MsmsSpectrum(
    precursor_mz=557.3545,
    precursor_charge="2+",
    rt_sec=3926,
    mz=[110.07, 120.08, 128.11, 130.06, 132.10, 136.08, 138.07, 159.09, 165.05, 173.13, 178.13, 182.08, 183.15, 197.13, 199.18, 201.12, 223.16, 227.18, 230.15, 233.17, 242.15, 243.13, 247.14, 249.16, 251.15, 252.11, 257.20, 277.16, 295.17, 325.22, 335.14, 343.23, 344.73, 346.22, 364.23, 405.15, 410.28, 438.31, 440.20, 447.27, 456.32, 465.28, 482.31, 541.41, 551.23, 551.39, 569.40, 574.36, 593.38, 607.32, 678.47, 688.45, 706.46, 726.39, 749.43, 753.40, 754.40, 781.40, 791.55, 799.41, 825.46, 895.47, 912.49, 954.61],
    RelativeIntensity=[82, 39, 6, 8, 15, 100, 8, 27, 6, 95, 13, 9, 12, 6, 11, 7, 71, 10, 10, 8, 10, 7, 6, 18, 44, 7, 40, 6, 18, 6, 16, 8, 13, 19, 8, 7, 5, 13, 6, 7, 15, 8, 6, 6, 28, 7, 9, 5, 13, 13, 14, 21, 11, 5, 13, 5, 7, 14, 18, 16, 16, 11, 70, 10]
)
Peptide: HILTKILYL, 0.99
Molecular formula: C55H92N12O12
Calculated monoisotopic mass: 1112.6958 Da
Intensity explained: 42%
Backbone bonds with an ion: 7 of 8
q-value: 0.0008
Measured neutral mass: 1112.694 Da
Order not fixed by the main ion series: H1-I2
Peaks accounted for: imm Y = 136.08, imm H = 110.07, a2 = 223.16, b2 = 251.15, b6-18 = 688.45, b3-18 = 346.22, y2 = 295.17, internal ILTK = 456.32, y1 = 132.10, a6 = 678.47, b5 = 593.38, b6-18^2 = 344.73, b6 = 706.46, b3 = 364.23, internal LTK = 343.23, b4 = 465.28, b4-18 = 447.27, y2-18 = 277.16, internal LTK-18 = 325.22, b7^2 = 410.28

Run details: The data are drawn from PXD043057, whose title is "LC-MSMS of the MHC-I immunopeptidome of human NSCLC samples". Taxonomy: Homo sapiens. Sample conditions: material: lung tumor tissue; clinical group: non-small cell lung carcinoma; extract: MHC class I immunoprecipitation (W6/32), eluted peptides. Enzyme: none (no digestion step). Note that the instrument was orbitrap.